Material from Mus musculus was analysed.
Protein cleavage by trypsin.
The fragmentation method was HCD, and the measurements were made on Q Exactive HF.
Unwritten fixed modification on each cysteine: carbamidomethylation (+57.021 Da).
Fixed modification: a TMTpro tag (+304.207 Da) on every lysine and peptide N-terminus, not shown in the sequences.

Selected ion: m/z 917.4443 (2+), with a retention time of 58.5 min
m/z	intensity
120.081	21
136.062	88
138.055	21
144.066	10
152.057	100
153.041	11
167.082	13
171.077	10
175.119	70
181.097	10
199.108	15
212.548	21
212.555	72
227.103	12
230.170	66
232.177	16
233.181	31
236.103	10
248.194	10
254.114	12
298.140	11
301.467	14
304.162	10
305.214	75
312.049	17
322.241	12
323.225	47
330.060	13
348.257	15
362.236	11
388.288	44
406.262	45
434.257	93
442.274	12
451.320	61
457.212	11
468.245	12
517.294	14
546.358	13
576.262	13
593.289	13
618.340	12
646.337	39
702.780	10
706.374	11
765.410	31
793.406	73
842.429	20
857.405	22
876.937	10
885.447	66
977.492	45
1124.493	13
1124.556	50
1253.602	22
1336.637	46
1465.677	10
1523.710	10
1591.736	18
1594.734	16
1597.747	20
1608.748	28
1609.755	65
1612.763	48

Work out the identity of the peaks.
mz,ion
175.119,y1
304.162,y2
593.289,y5
706.374,y6
793.406,y7
977.492,y9
1124.556,y10
1253.602,y11
434.257,b1
857.405,b4
576.262,y5-NH3
1336.637,y12-CH4SO
517.294,b2-CH4SO
646.337,b3-CH4SO
406.262,a1
885.447,precursor-CH4SO^2
120.081,F immonium
305.214,tag ion

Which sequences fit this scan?
EM(ox)EFPSSLTSTER (confident, 99%)